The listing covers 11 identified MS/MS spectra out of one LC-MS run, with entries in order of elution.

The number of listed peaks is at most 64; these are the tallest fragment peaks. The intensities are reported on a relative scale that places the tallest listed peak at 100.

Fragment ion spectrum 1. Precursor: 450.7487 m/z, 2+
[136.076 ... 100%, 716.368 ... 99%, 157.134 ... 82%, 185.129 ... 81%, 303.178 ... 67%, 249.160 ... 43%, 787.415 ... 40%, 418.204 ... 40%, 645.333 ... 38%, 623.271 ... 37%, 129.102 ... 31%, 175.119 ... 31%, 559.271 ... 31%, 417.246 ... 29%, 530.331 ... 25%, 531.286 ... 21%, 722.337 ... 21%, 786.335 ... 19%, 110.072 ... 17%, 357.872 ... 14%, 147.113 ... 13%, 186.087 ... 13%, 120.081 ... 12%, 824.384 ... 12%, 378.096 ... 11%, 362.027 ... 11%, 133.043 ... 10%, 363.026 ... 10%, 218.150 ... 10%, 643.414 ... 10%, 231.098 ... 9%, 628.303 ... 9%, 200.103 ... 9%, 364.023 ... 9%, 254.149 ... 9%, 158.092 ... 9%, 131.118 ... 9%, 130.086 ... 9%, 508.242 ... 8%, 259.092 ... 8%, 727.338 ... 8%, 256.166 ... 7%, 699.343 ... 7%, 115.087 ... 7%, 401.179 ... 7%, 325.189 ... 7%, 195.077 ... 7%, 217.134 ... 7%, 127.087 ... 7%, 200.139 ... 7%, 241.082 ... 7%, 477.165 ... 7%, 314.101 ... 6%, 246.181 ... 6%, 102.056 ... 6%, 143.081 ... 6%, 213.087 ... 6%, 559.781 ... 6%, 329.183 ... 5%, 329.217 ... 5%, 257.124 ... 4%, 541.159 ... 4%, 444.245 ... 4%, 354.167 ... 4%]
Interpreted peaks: 175.12 (y1), 303.18 (y3), 418.20 (y4), 531.29 (y5), 645.33 (y6), 716.37 (y7), 185.13 (b2), 256.17 (b3), 158.09 (y1-NH3), 401.18 (y4-NH3), 628.30 (y6-NH3), 699.34 (y7-NH3), 157.13 (a2), 115.09 (int AA-CO), 143.08 (int AA), 186.09 (int AN), 257.12 (int AAN)
Top candidate: LAANLDGAR
P(correct): 99%
Theoretical neutral mass: 899.4825 Da; Precursor mass error: +0.4 ppm; Protein: Laminin subunit alpha 5 (LAMA5, A0ABI7WF80)

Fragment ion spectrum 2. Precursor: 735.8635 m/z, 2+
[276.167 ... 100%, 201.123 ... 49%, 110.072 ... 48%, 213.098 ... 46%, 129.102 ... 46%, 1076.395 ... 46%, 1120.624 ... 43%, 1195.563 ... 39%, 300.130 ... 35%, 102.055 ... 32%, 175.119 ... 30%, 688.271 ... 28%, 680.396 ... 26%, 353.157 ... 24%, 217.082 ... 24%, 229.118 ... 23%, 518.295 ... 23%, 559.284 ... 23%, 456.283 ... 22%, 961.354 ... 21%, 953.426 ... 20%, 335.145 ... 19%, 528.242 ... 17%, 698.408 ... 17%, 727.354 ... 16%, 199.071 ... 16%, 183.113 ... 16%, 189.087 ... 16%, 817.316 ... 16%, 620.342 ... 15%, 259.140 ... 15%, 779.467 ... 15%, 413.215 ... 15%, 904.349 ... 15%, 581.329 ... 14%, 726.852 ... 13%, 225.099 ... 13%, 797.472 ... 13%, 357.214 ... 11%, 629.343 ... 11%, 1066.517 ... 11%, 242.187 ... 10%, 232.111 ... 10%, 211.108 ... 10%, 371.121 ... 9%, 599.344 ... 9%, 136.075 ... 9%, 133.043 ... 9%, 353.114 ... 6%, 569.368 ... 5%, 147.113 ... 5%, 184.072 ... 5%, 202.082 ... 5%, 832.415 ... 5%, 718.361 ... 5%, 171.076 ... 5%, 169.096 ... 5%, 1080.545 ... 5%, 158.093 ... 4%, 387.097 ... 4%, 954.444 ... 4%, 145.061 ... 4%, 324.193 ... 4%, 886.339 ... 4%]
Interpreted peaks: 175.12 (y1), 276.17 (y2), 518.30 (y4), 832.42 (y7), 559.28 (y9++), 953.43 (b8), 1066.52 (b9), 1195.56 (b10), 158.09 (y1-NH3), 259.14 (y2-NH3), 726.85 (precursor-H2O++), 727.35 (precursor-NH3++), 102.06 (imm E)
Top candidate: [-17.0265]-QLERENAELETR
P(correct): 99%
Theoretical neutral mass: 1469.7110 Da; Precursor mass error: +1.0 ppm; Protein: IF rod domain-containing protein (KRT36, A0ABI7Z2F7)

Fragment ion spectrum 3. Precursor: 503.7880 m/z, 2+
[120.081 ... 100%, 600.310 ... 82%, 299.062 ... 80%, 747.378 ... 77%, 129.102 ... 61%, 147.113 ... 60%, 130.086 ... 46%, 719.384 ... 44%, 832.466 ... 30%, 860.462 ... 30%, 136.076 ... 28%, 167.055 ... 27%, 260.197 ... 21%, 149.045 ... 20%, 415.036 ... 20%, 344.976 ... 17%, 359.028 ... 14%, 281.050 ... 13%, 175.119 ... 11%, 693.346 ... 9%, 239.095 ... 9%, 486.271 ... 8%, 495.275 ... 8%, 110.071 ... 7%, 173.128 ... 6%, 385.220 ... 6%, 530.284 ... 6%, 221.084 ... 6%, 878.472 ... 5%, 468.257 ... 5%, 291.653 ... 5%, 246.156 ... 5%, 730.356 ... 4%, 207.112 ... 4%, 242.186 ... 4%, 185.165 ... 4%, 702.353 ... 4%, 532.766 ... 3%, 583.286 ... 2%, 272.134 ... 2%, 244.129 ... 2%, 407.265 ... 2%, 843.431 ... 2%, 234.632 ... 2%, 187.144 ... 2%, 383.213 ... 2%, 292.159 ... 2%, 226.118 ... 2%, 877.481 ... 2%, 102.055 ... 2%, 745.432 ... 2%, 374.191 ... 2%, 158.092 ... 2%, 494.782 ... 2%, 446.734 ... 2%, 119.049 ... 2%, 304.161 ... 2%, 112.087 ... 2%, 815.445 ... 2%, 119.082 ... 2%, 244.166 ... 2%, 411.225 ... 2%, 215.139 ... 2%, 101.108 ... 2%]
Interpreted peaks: 147.11 (y1), 260.20 (y2), 407.27 (y3), 272.13 (b2), 385.22 (b3), 486.27 (b4), 600.31 (b5), 747.38 (b6), 374.19 (b6++), 860.46 (b7), 129.10 (y1-H2O), 130.09 (y1-NH3), 242.19 (y2-H2O), 468.26 (b4-H2O), 234.63 (b4-H2O++), 583.29 (b5-NH3), 291.65 (b5-H2O++), 730.36 (b6-NH3), 843.43 (b7-NH3), 719.38 (a6), 832.47 (a7), 494.78 (precursor-H2O++), 495.28 (precursor-NH3++), 187.14 (int LT-CO), 215.14 (int LT), 101.11 (imm K), 112.09 (imm R-NH3), 120.08 (imm F)
Top candidate: RDLTNFLK
P(correct): 99%
Theoretical neutral mass: 1005.5607 Da; Precursor mass error: +0.7 ppm; Protein: Collagen type VI alpha 3 chain (COL6A3, A0ABI7X184)

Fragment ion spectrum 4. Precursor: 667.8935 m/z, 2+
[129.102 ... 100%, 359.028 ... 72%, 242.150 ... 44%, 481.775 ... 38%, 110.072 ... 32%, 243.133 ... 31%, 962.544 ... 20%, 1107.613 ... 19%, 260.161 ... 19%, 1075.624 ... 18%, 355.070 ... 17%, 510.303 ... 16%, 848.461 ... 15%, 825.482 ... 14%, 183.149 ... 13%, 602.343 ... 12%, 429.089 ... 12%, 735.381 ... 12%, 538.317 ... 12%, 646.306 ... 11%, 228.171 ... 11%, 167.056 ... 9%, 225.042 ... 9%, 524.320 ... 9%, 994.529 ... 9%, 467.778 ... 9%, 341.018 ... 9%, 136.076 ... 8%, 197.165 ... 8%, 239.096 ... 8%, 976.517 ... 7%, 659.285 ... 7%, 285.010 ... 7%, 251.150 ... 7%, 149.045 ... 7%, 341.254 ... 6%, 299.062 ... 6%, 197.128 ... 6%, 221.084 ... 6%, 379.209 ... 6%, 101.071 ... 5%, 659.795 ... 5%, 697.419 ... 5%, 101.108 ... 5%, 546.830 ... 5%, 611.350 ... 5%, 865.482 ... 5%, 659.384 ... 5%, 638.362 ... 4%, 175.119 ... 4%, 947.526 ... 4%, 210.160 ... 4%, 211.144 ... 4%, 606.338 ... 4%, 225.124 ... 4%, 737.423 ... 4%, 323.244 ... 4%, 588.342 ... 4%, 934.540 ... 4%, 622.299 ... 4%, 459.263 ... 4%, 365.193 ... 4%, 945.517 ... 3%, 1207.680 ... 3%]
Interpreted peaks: 175.12 (y1), 994.53 (y8), 1107.61 (y9), 228.17 (b2), 341.25 (b3), 976.52 (y8-H2O), 210.16 (b2-H2O), 211.14 (b2-NH3), 323.24 (b3-H2O), 101.11 (a1), 659.38 (precursor-NH3++), 110.07 (imm H)
Top candidate: KVLVRHPSGWR
P(correct): 90%
Theoretical neutral mass: 1333.7731 Da; Precursor mass error: -0.5 ppm; Protein: Phospholipase A2 (PLA2G2F, A0ABI7ZFQ8)

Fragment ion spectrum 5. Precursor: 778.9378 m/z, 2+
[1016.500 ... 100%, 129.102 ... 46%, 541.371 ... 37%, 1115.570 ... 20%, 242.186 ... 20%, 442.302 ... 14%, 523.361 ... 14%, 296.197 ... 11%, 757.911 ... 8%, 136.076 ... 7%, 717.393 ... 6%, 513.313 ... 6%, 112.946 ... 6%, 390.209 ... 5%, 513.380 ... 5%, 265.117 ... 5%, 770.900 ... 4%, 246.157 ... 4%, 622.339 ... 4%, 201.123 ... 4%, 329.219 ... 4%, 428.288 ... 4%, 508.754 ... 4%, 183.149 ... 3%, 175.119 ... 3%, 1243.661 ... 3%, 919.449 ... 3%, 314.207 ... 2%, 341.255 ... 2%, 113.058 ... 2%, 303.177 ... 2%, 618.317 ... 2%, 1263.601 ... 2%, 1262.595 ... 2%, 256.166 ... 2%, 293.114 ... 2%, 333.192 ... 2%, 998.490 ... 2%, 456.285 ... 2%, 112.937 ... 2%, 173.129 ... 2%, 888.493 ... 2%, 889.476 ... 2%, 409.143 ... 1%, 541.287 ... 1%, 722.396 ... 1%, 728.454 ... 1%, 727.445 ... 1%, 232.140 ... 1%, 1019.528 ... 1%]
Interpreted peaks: 175.12 (y1), 246.16 (y2), 333.19 (y3), 390.21 (y4), 618.32 (y6), 717.39 (y7), 919.45 (y9), 1016.50 (y10), 508.75 (y10++), 1115.57 (y11), 1243.66 (y12), 622.34 (y12++), 722.40 (y14++), 201.12 (b2), 314.21 (b3), 442.30 (b4), 541.37 (b5), 998.49 (y10-H2O), 296.20 (b3-H2O), 523.36 (b5-H2O), 173.13 (a2), 513.38 (a5), 242.19 (int LK), 329.22 (int SLK), 341.26 (int LKV), 428.29 (int SLKV)
Top candidate: LSLKVPSDVVEGSAR
P(correct): 99%
Theoretical neutral mass: 1555.8570 Da; Precursor mass error: +2.6 ppm; Protein: Pregnancy zone protein-like (PZP, A0ABI7YCX2)

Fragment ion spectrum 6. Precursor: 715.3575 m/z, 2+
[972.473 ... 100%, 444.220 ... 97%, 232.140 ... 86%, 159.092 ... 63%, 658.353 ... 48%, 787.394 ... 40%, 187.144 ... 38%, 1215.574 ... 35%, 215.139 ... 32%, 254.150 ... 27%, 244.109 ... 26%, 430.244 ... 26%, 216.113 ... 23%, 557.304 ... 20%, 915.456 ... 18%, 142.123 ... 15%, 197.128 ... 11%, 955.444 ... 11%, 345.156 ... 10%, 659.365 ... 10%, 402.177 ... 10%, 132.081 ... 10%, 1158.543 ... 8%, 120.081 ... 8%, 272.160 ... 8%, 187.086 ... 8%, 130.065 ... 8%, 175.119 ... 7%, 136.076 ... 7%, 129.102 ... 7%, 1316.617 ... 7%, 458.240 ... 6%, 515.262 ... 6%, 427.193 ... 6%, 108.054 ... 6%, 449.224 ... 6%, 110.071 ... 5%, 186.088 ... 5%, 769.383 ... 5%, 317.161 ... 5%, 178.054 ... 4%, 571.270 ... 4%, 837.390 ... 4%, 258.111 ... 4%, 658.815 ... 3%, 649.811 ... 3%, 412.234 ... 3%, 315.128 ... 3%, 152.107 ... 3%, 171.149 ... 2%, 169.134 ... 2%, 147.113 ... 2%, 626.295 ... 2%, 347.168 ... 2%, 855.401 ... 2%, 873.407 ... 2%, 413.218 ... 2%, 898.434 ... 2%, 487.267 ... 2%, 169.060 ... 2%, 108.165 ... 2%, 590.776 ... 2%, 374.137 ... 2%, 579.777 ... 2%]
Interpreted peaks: 175.12 (y1), 232.14 (y2), 347.17 (y3), 444.22 (y4), 557.30 (y5), 658.35 (y6), 787.39 (y7), 915.46 (y8), 972.47 (y9), 1158.54 (y10), 579.78 (y10++), 1215.57 (y11), 1316.62 (y12), 658.82 (y12++), 215.14 (b2), 272.16 (b3), 458.24 (b4), 515.26 (b5), 873.41 (b8), 427.19 (y4-NH3), 769.38 (y7-H2O), 898.43 (y8-NH3), 449.22 (y8-H2O++), 955.44 (y9-NH3), 571.27 (y10-NH3++), 649.81 (y12-H2O++), 197.13 (b2-H2O), 254.15 (b3-H2O), 626.30 (b6-NH3), 855.40 (b8-H2O), 187.14 (a2), 430.24 (a4), 487.27 (a5), 186.09 (int GQ), 216.11 (int GW-CO), 244.11 (int GW), 258.11 (int QE), 315.13 (int GQE), 345.16 (int TGW), 402.18 (int TGWG), 159.09 (imm W)
Top candidate: ITGWGQETLPDGR
P(correct): 99%
Theoretical neutral mass: 1428.6997 Da; Precursor mass error: +0.5 ppm; Protein: SMB domain-containing protein (TINAGL1, A0ABI7Y8I6)

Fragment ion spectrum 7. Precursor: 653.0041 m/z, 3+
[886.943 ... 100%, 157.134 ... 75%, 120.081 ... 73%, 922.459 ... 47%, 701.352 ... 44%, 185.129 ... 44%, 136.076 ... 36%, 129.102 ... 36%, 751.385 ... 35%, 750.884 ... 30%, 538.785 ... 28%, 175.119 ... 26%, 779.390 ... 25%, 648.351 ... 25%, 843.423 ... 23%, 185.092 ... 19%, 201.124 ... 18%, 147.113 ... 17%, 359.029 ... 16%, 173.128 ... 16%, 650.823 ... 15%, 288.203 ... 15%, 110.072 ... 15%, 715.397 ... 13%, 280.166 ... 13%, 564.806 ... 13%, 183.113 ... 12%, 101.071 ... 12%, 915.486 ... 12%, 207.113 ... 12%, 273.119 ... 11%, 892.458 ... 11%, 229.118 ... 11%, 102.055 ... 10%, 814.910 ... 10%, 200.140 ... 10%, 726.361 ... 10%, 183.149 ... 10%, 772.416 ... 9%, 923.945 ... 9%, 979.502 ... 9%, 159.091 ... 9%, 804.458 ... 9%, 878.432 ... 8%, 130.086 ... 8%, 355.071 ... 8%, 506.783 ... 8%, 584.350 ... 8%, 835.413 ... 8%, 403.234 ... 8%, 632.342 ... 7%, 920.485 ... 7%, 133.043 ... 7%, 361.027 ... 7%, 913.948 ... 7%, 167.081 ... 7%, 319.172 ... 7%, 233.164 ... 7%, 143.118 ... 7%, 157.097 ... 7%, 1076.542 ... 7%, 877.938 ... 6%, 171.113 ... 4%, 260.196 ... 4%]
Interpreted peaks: 175.12 (y1), 319.17 (y3), 726.36 (y6), 564.81 (y9++), 650.82 (y11++), 701.35 (y12++), 750.88 (y13++), 814.91 (y14++), 843.42 (y15++), 886.94 (y16++), 922.46 (y17++), 185.13 (b2), 877.94 (y16-H2O++), 878.43 (y16-NH3++), 913.95 (y17-NH3++), 157.13 (a2), 173.13 (int VT-CO), 183.11 (int VT-H2O), 201.12 (int VT), 273.12 (int SGQ), 101.07 (imm Q), 120.08 (imm F), 136.08 (imm Y), 751.39 (y13++ 13C)
Top candidate: LASGQVTGDRFVLYMGSR
P(correct): 99%
Theoretical neutral mass: 1955.9887 Da; Precursor mass error: +0.9 ppm; Protein: Laminin subunit alpha 5 (LAMA5, A0ABI7WF80)

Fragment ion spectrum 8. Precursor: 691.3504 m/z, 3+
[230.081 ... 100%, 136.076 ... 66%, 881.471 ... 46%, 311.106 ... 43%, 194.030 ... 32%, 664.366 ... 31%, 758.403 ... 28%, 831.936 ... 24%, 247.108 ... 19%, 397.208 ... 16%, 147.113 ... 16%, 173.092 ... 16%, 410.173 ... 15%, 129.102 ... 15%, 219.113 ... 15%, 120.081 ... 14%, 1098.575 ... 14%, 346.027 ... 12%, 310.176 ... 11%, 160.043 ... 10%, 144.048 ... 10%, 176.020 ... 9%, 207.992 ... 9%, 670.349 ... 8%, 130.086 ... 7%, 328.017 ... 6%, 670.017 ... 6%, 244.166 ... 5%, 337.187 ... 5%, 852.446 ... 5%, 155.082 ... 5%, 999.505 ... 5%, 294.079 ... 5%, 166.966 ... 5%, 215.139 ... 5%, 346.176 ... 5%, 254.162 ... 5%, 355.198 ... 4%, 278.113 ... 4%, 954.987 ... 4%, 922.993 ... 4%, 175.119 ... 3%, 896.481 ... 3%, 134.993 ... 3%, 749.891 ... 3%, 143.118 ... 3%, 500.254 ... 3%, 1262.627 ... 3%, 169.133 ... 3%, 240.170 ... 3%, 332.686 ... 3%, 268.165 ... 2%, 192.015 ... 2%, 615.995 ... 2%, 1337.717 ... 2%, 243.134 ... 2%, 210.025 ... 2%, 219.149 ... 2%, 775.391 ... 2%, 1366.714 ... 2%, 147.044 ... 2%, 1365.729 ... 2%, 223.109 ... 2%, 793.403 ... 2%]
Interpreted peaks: 147.11 (y1), 310.18 (y2), 397.21 (y3), 664.37 (y6), 332.69 (y6++), 793.40 (y7), 758.40 (y13++), 831.94 (y14++), 881.47 (y15++), 954.99 (y16++), 311.11 (b2), 410.17 (b3), 129.10 (y1-H2O), 130.09 (y1-NH3), 775.39 (y7-H2O), 749.89 (y13-NH3++), 922.99 (y16-CH4SO++), 247.11 (b2-CH4SO), 346.18 (b3-CH4SO), 670.02 (precursor-CH4SO+++), 155.08 (int PG), 215.14 (int LE-CO), 243.13 (int LE), 254.16 (int PR), 268.17 (int PGI), 355.20 (int PGIS), 120.08 (imm F), 136.08 (imm Y), 670.35 (precursor-CH4SO+++ 13C)
Top candidate: YM[+15.9949]VFPRPVC[+57.0215]LEPGISYK
P(correct): 99%
Theoretical neutral mass: 2071.0271 Da; Precursor mass error: +1.1 ppm; Protein: Laminin subunit beta 2 (LAMB2, A0ABI8ASV9)

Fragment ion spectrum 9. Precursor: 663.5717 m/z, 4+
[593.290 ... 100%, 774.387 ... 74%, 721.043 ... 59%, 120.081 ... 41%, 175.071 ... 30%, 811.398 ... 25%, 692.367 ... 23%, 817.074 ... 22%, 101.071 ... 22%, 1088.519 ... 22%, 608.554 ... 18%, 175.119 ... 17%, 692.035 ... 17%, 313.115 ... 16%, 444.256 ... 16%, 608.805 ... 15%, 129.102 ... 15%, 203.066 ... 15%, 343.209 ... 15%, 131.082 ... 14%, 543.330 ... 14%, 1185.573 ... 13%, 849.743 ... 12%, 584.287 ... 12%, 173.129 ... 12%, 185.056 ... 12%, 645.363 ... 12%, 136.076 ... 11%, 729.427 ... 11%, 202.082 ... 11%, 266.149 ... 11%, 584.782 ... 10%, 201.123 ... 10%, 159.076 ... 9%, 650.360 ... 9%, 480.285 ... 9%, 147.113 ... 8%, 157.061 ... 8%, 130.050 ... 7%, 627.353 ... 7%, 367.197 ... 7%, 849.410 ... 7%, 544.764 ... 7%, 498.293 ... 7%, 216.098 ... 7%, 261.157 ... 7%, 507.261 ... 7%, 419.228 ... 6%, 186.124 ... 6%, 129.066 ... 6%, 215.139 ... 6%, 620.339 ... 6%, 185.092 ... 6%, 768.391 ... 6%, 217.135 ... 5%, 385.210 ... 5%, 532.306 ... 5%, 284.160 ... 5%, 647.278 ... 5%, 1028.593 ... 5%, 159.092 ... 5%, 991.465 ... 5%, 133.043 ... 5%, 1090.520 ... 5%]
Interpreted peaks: 175.12 (y1), 343.21 (y3), 444.26 (y4), 543.33 (y5), 729.43 (y7), 1028.59 (y9), 650.36 (y11++), 692.04 (y18+++), 721.04 (y19+++), 774.39 (y20+++), 817.07 (y21+++), 203.07 (b2), 185.06 (b2-H2O), 313.12 (b3-H2O), 175.07 (a2), 173.13 (int IS-CO), 201.12 (int IS), 216.10 (int SQ), 101.07 (imm Q), 120.08 (imm F), 133.04 (imm C(cam)), 159.09 (imm W), 692.37 (y18+++ 13C)
Top candidate: DSQC[+57.0215]SGFIERGDRDWISVVTPAR
P(correct): 99%
Theoretical neutral mass: 2650.2558 Da; Precursor mass error: +0.7 ppm; Protein: Uromodulin (UMOD, A0ABI7Z939)
Probable co-eluting peptide: SAPSVTLFPPSNEELSANK, 3+, precursor 663.34. Ions: 147.11 (y1), 159.08 (b2), 261.16 (y2), 419.23 (y4), 532.31 (y5), 991.47 (y9), 1088.52 (y10), 1185.57 (y11)

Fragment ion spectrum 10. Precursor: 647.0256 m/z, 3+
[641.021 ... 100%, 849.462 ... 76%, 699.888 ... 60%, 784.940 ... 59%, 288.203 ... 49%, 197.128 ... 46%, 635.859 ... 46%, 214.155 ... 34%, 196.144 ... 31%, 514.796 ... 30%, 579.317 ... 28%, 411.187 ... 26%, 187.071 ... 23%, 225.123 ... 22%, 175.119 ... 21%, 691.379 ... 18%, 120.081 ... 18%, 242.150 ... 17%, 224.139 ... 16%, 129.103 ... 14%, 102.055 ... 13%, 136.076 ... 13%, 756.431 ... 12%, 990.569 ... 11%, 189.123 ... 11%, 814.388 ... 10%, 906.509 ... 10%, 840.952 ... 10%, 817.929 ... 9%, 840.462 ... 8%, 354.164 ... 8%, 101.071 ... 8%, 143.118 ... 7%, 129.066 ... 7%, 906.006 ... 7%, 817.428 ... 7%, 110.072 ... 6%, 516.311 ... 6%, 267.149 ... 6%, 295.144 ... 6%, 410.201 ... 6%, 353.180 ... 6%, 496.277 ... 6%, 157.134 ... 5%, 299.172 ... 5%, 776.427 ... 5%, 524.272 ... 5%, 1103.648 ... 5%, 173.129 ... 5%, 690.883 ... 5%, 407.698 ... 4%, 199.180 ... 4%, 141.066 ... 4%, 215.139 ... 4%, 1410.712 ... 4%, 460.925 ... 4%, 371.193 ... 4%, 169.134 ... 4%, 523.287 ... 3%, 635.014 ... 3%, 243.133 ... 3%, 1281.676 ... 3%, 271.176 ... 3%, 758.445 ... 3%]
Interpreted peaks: 175.12 (y1), 288.20 (y2), 516.31 (y4), 758.45 (y6), 514.80 (y9++), 579.32 (y10++), 635.86 (y11++), 699.89 (y12++), 756.43 (y13++), 784.94 (y14++), 849.46 (y15++), 906.01 (y16++), 242.15 (b2), 371.19 (b3), 271.18 (y2-NH3), 690.88 (y12-H2O++), 691.38 (y12-NH3++), 776.43 (y14-NH3++), 840.46 (y15-H2O++), 840.95 (y15-NH3++), 224.14 (b2-H2O), 225.12 (b2-NH3), 353.18 (b3-H2O), 354.16 (b3-NH3), 410.20 (b4-H2O), 411.19 (b4-NH3), 523.29 (b5-H2O), 524.27 (b5-NH3), 817.43 (b15-H2O++), 817.93 (b15-NH3++), 101.07 (a1), 214.16 (a2), 641.02 (precursor-H2O+++), 187.07 (int EG), 215.14 (int LE-CO), 243.13 (int LE), 299.17 (int GLQ), 102.06 (imm E), 906.51 (y16++ 13C)
Top candidate: QLEGLQLEGGRLEVELR
P(correct): 99%
Theoretical neutral mass: 1938.0534 Da; Precursor mass error: +0.8 ppm; Protein: Keratin, type II cytoskeletal 7 (KRT7, A0ABI8AL73)

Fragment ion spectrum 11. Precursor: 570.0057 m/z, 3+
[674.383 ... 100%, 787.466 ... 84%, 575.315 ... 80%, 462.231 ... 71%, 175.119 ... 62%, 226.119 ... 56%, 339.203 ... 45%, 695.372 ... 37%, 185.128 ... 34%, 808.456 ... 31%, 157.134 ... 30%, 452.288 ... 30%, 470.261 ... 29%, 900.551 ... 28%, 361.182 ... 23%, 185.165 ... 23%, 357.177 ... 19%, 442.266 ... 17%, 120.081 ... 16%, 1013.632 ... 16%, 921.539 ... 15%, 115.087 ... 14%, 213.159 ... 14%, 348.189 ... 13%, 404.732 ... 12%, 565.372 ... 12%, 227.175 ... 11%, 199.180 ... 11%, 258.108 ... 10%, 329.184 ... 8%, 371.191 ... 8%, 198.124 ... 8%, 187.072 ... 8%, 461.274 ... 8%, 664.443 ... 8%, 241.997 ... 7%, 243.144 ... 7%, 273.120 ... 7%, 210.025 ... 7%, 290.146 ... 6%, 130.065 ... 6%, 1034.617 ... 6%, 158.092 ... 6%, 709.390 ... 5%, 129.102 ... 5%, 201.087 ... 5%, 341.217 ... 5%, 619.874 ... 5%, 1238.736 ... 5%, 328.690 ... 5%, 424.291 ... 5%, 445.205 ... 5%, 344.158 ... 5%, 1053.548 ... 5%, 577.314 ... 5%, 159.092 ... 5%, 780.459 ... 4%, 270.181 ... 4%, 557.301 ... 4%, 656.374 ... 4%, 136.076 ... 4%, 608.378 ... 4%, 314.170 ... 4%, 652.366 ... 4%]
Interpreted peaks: 175.12 (y1), 290.15 (y2), 361.18 (y3), 462.23 (y4), 575.32 (y5), 674.38 (y6), 787.47 (y7), 900.55 (y8), 1013.63 (y9), 1238.74 (y11), 619.87 (y11++), 185.13 (b2), 314.17 (b3), 371.19 (b4), 470.26 (b5), 695.37 (b7), 808.46 (b8), 921.54 (b9), 1034.62 (b10), 158.09 (y1-NH3), 273.12 (y2-NH3), 344.16 (y3-NH3), 445.21 (y4-NH3), 557.30 (y5-H2O), 656.37 (y6-H2O), 328.69 (y6-H2O++), 329.18 (y6-NH3++), 442.27 (y8-NH3++), 157.13 (a2), 780.46 (a8), 185.17 (int IV-CO), 187.07 (int EG), 198.12 (int PQ-CO), 199.18 (int LL-CO), 201.09 (int AE), 213.16 (int IV), 226.12 (int PQ), 227.18 (int LL), 258.11 (int AEG), 339.20 (int PQL), 357.18 (int AEGV), 452.29 (int PQLL), 565.37 (int PQLLI), 664.44 (int PQLLIV)
Top candidate: IAEGVPQLLIVLTADR
P(correct): 99%
Theoretical neutral mass: 1706.9931 Da; Precursor mass error: +1.3 ppm; Protein: Collagen type VI alpha 3 chain (COL6A3, A0ABI7X184)

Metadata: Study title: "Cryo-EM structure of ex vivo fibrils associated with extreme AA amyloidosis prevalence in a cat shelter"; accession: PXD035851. Sample: Felis catus. AA amyloid fibrils were extracted post-mortem from the kidney of a domestic short hair cat that died of renal failure in a shelter with high AA amyloidosis prevalence. The fibril extract was analysed by cryo-EM for structure and by LC-MS/MS to identify the fibril protein (serum amyloid A). There is a single proteomics run and no comparison groups. Kidney amyloid fibrils extracted by collagenase digestion, Tris-EDTA homogenisation and water extraction; urea/DTT solubilised, alkylated, trypsin digested, C18 cleanup; nanoLC C18 70 min gradient, Q Exactive positive mode, top-10 HCD DDA. Experimental condition: strain: domestic short hair; material: kidney; health: AA amyloidosis with renal failure; setting: animal shelter. The protease used was trypsin. Instrument: Q Exactive; fragmentation: HCD.